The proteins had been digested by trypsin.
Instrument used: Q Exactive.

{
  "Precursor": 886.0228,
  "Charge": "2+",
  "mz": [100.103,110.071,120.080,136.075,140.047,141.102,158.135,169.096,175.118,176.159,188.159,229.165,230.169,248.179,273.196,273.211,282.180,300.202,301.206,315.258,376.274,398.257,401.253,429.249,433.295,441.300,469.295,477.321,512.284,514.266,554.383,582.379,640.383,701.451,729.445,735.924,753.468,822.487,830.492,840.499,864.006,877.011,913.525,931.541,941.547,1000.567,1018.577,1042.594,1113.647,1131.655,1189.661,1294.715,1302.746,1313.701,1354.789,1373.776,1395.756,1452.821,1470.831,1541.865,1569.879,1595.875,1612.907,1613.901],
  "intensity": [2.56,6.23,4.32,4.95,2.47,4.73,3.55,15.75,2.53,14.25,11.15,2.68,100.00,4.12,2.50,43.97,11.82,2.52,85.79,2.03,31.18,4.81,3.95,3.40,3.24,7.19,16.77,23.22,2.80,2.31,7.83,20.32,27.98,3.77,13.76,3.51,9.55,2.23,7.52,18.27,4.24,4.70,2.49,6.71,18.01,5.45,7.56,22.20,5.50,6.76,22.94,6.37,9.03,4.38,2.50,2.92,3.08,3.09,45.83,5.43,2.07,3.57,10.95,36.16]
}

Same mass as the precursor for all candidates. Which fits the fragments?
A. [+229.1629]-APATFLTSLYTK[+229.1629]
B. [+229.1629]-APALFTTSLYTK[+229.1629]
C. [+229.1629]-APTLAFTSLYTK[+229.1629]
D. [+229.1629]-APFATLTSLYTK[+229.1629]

Pick B, [+229.1629]-APALFTTSLYTK[+229.1629]. Totals of matched b and y ions: 19 for A, 23 for B, 17 for C and 17 for D.

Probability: 99%
Assigned peaks:
376.27 → y1
477.32 → y2
640.38 → y3
753.47 → y4
840.50 → y5
941.55 → y6
1042.59 → y7
1189.66 → y8
1302.75 → y9
1373.78 → y10
1470.83 → y11
735.92 → y11 2+
301.21 → b1
398.26 → b2
469.30 → b3
582.38 → b4
729.45 → b5
830.49 → b6
931.54 → b7
1018.58 → b8
1131.66 → b9
1294.72 → b10
1395.76 → b11
822.49 → y5-H2O
1452.82 → y11-H2O
913.53 → b7-H2O
1000.57 → b8-H2O
1113.65 → b9-H2O
273.21 → a1
441.30 → a3
554.38 → a4
701.45 → a5
877.01 → prec-H2O 2+
141.10 → internal PA-CO
169.10 → internal PA
282.18 → internal PAL
429.25 → internal PALF
120.08 → imm(F)
136.08 → imm(Y)
230.17 → intact tag